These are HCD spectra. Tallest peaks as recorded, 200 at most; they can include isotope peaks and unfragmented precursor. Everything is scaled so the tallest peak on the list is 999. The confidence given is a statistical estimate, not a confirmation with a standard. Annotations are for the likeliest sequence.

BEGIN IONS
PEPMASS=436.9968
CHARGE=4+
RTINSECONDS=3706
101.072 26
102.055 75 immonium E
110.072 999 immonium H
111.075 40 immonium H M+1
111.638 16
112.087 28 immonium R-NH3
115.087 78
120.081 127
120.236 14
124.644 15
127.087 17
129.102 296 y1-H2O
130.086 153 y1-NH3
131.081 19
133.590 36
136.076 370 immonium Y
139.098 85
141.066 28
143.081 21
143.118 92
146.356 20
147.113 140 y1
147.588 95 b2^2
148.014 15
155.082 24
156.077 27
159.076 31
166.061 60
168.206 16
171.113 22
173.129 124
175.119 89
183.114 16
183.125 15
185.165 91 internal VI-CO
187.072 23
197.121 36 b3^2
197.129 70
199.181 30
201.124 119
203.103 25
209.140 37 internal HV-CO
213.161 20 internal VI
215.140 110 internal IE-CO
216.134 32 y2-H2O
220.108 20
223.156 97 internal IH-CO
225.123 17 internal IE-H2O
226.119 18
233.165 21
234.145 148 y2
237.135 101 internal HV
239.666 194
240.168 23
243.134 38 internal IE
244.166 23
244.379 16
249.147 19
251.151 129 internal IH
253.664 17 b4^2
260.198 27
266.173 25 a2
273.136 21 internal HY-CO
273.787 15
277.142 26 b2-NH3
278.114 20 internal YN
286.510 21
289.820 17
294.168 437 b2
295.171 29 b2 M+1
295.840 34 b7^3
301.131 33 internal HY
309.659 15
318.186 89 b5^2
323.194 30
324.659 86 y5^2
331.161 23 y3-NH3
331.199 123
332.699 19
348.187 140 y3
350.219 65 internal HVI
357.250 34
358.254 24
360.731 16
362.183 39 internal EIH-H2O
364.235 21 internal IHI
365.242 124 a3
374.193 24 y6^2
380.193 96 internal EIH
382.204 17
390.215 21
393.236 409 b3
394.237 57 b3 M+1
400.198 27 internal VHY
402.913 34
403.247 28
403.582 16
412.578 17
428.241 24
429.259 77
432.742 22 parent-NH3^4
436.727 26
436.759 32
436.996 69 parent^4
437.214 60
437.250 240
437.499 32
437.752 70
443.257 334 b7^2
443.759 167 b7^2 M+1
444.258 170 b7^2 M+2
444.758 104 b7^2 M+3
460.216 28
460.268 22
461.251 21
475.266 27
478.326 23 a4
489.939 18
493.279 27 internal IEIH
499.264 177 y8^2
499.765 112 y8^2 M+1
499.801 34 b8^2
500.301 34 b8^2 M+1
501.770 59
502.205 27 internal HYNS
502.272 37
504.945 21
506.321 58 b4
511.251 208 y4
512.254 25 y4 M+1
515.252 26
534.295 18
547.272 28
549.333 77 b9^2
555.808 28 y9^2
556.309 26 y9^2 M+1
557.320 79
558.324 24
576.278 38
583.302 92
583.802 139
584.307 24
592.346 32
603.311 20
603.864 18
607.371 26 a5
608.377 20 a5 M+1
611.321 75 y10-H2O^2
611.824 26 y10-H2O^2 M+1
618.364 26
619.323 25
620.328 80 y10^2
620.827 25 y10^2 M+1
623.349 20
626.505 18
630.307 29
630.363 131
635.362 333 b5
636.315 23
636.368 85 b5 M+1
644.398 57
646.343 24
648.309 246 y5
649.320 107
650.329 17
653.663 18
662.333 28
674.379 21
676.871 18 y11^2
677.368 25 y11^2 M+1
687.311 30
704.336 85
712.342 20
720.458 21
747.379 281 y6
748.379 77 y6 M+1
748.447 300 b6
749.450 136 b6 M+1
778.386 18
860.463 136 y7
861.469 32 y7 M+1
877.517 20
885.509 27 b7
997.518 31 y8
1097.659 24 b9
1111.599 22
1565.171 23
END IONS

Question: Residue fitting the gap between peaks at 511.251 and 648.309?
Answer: Observed difference: 137.058. Matching residue: histidine (H). Residue mass: 137.059.

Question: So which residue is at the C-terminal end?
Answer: That is lysine (K).

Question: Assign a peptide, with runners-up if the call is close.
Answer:
1. RHVIEIHIVHYNSK (confidence 0.99)